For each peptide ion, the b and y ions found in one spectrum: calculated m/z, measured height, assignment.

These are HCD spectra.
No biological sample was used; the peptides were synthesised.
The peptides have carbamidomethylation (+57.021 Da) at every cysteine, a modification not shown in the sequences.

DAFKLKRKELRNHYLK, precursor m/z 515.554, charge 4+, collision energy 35
mass:147.113 rel:94 id:y1
mass:187.071 rel:30 id:b2
mass:260.197 rel:28 id:y2
mass:423.260 rel:8 id:y3
mass:452.933 rel:2 id:y10+++
mass:472.277 rel:30 id:y7++
mass:495.632 rel:8 id:y11+++
mass:500.632 rel:2 id:b12+++
mass:533.326 rel:38 id:y12+++
mass:546.318 rel:45 id:b13+++
mass:558.830 rel:8 id:b9++
mass:560.319 rel:2 id:y4
mass:575.319 rel:6 id:b5
mass:576.025 rel:70 id:y13+++
mass:600.672 rel:49 id:b14+++
mass:600.846 rel:4 id:y9++
mass:625.048 rel:100 id:y14+++
mass:638.367 rel:23 id:b15+++
mass:648.727 rel:9 id:y15+++
mass:674.362 rel:2 id:y5
mass:678.897 rel:4 id:y10++
mass:742.944 rel:6 id:y11++
mass:799.486 rel:19 id:y12++
mass:818.973 rel:25 id:b13++
mass:900.505 rel:6 id:b14++

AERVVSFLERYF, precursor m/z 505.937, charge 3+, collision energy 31
mass:166.086 rel:5 id:y1
mass:357.188 rel:10 id:b3
mass:456.257 rel:12 id:b4
mass:485.251 rel:17 id:y3
mass:555.325 rel:20 id:b5
mass:594.330 rel:5 id:b10++
mass:614.293 rel:100 id:y4
mass:642.357 rel:45 id:b6
mass:727.377 rel:62 id:y5
mass:789.425 rel:44 id:b7
mass:874.446 rel:21 id:y6
mass:961.478 rel:15 id:y7

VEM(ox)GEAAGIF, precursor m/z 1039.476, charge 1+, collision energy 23
mass:376.154 rel:3 id:b3
mass:433.175 rel:2 id:b4
mass:478.266 rel:3 id:y5
mass:562.218 rel:16 id:b5
mass:607.309 rel:1 id:y6
mass:633.255 rel:26 id:b6
mass:664.330 rel:3 id:y7
mass:704.292 rel:46 id:b7
mass:761.313 rel:44 id:b8
mass:811.365 rel:8 id:y8
mass:874.398 rel:100 id:b9

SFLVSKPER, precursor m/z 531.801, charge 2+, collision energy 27
mass:175.119 rel:12 id:y1
mass:235.108 rel:88 id:b2
mass:308.674 rel:5 id:y5++
mass:348.192 rel:89 id:b3
mass:358.208 rel:28 id:y6++
mass:401.214 rel:34 id:y3
mass:414.751 rel:100 id:y7++
mass:447.260 rel:13 id:b4
mass:488.285 rel:16 id:y8++
mass:529.309 rel:20 id:y4
mass:534.292 rel:5 id:b5
mass:616.341 rel:98 id:y5
mass:715.410 rel:58 id:y6
mass:828.494 rel:30 id:y7
mass:888.483 rel:2 id:b8

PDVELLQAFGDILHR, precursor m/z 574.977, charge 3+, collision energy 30
mass:175.119 rel:17 id:y1
mass:213.087 rel:30 id:b2
mass:213.135 rel:2 id:y3++
mass:269.677 rel:2 id:y4++
mass:312.155 rel:8 id:b3
mass:312.178 rel:12 id:y2
mass:327.190 rel:2 id:y5++
mass:355.701 rel:10 id:y6++
mass:425.262 rel:19 id:y3
mass:429.235 rel:26 id:y7++
mass:441.198 rel:23 id:b4
mass:464.754 rel:11 id:y8++
mass:528.783 rel:7 id:y9++
mass:538.346 rel:21 id:y4
mass:554.282 rel:59 id:b5
mass:585.325 rel:7 id:y10++
mass:641.867 rel:4 id:y11++
mass:653.373 rel:20 id:y5
mass:667.366 rel:39 id:b6
mass:710.394 rel:100 id:y6
mass:755.922 rel:13 id:y13++
mass:795.425 rel:22 id:b7
mass:813.436 rel:12 id:y14++
mass:857.463 rel:63 id:y7
mass:866.462 rel:24 id:b8
mass:928.500 rel:57 id:y8
mass:1056.558 rel:15 id:y9
mass:1169.643 rel:3 id:y10

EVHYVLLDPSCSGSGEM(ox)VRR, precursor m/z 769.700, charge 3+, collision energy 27
mass:175.119 rel:6 id:y1
mass:366.177 rel:37 id:b3
mass:454.224 rel:1 id:y8++
mass:529.241 rel:17 id:b4
mass:628.309 rel:11 id:b5
mass:669.798 rel:100 id:y12++
mass:727.312 rel:11 id:y13++
mass:741.393 rel:13 id:b6
mass:783.854 rel:11 id:y14++
mass:840.396 rel:25 id:y15++
mass:889.930 rel:32 id:y16++
mass:969.504 rel:8 id:b8
mass:971.461 rel:27 id:y17++
mass:1039.991 rel:4 id:y18++

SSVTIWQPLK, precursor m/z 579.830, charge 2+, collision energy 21
mass:147.113 rel:11 id:y1
mass:175.071 rel:13 id:b2
mass:260.197 rel:1 id:y2
mass:274.140 rel:13 id:b3
mass:357.250 rel:35 id:y3
mass:375.187 rel:26 id:b4
mass:392.739 rel:2 id:y6++
mass:443.263 rel:5 id:y7++
mass:485.308 rel:20 id:y4
mass:488.271 rel:17 id:b5
mass:492.797 rel:30 id:y8++
mass:536.313 rel:2 id:y9++
mass:671.388 rel:100 id:y5
mass:674.351 rel:7 id:b6
mass:784.472 rel:38 id:y6
mass:802.409 rel:8 id:b7
mass:885.519 rel:91 id:y7
mass:984.588 rel:14 id:y8
mass:1012.546 rel:5 id:b9

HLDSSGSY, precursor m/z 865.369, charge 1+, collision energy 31
mass:182.081 rel:3 id:y1
mass:251.150 rel:100 id:b2
mass:269.113 rel:3 id:y2
mass:326.135 rel:2 id:y3
mass:366.177 rel:36 id:b3
mass:453.209 rel:17 id:b4
mass:500.199 rel:3 id:y5
mass:540.241 rel:10 id:b5
mass:597.263 rel:12 id:b6
mass:615.226 rel:3 id:y6
mass:684.295 rel:19 id:b7
mass:728.310 rel:4 id:y7

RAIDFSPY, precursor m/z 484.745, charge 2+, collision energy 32
mass:182.081 rel:3 id:y1
mass:279.134 rel:100 id:y2
mass:341.230 rel:3 id:b3
mass:366.166 rel:2 id:y3
mass:456.257 rel:45 id:b4
mass:603.325 rel:22 id:b5
mass:690.357 rel:74 id:b6

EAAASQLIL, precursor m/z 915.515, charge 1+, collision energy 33
mass:201.087 rel:19 id:b2
mass:272.124 rel:43 id:b3
mass:343.161 rel:56 id:b4
mass:430.193 rel:36 id:b5
mass:558.252 rel:69 id:b6
mass:671.336 rel:100 id:b7

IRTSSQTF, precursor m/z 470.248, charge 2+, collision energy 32
mass:166.086 rel:90 id:y1
mass:267.134 rel:48 id:y2
mass:387.709 rel:7 id:b7++
mass:458.272 rel:12 id:b4
mass:545.304 rel:41 id:b5
mass:673.363 rel:100 id:b6
mass:774.410 rel:28 id:b7
mass:826.405 rel:9 id:y7

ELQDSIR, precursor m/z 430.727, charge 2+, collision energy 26
mass:175.119 rel:26 id:y1
mass:243.134 rel:6 id:b2
mass:288.203 rel:12 id:y2
mass:309.664 rel:12 id:y5++
mass:366.206 rel:4 id:y6++
mass:371.193 rel:2 id:b3
mass:375.235 rel:43 id:y3
mass:490.262 rel:100 id:y4
mass:618.321 rel:86 id:y5
mass:731.405 rel:3 id:y6

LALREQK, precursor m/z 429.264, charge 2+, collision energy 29
mass:147.113 rel:34 id:y1
mass:185.128 rel:40 id:b2
mass:275.171 rel:10 id:y2
mass:337.203 rel:16 id:y5++
mass:372.722 rel:48 id:y6++
mass:454.314 rel:10 id:b4
mass:560.315 rel:13 id:y4
mass:583.356 rel:35 id:b5
mass:673.399 rel:91 id:y5
mass:711.415 rel:36 id:b6
mass:744.436 rel:100 id:y6